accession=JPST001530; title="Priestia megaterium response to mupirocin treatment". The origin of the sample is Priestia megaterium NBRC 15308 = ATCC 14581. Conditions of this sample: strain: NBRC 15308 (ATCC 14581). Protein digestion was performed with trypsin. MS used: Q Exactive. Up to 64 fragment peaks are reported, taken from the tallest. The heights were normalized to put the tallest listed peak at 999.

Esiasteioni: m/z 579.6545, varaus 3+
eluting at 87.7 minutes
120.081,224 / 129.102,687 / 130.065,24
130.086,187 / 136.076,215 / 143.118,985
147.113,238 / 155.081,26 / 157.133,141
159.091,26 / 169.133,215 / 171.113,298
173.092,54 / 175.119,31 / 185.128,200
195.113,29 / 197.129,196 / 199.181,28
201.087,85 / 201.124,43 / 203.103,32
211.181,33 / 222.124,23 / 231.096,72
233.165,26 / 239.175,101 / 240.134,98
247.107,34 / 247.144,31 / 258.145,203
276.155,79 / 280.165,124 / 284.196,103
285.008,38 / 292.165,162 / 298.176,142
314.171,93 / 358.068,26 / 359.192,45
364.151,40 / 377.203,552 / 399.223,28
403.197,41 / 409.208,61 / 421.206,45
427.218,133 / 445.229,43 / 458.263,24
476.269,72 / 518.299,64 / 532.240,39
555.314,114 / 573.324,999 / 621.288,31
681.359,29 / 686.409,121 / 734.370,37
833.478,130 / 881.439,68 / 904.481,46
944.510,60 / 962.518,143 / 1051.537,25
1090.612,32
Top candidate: GLLAEYKEFLPVTEK (99%)
Formula: C82H129N17O24
Calculated mass: 1735.9396 Da
Precursor error: +1.2 ppm
Matched intensity: 89%
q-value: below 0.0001
Protein: Threonine synthase (thrC, A0A0B6AS10)
Protein positions: 5-19
Organism: Priestia megaterium
What each peak is: {"y5": 573.324, "a2": 143.118, "y1-H2O": 129.102, "y3": 377.203, "b2": 171.113, "y1": 147.113, "F immonium": 120.081, "int PV-CO": 169.133, "Y immonium": 136.076, "y2-H2O": 258.145, "int LA": 185.128, "int PV": 197.129, "y1-NH3": 130.086, "int YK": 292.165, "y8": 962.518, "int PVT": 298.176, "int LA-CO": 157.133, "int PVTE": 427.218, "y7": 833.478, "int PVT-H2O": 280.165, "y6": 686.409, "y5-H2O": 555.314, "b3": 284.196, "int LAE": 314.171, "int AE": 201.087, "y2": 276.155, "y4": 476.269, "int TE": 231.096, "int KEFL": 518.299, "y8-H2O": 944.510, "int AE-CO": 173.092, "b8": 904.481, "int EYK": 421.206, "y3-H2O": 359.192, "int VT": 201.124, "int EYK-H2O": 403.197, "int AEY": 364.151, "int TE-CO": 203.103, "y9": 1090.612, "b9": 1051.537, "y4-H2O": 458.263}